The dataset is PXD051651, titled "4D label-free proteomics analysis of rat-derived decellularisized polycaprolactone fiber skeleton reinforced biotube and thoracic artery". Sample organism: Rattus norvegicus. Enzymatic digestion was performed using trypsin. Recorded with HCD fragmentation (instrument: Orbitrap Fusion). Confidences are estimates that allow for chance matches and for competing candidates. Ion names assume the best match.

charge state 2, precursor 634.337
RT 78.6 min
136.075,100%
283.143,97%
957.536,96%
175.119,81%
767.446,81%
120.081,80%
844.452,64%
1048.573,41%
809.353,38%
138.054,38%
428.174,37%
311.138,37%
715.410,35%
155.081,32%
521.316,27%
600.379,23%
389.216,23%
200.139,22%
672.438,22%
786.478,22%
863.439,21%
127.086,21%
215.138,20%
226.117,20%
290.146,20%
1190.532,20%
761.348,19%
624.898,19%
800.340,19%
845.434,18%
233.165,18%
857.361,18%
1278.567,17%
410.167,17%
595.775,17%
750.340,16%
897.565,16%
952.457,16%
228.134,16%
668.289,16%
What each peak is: 120.081 imm(F) | 136.075 imm(Y) | 175.119 y1 | 283.143 a2 | 311.138 b2 | 600.379 y5 | 668.289 b5 | 715.410 y6 | 844.452 y7 | 957.536 y8
ID: YFLEDALQLR
Conf.: almost certain
Protein: Toll-like receptor 7 (Tlr7, A0A8I6GHR4)
Protein's organism: Rattus norvegicus
Neutral mass: 1266.659 Da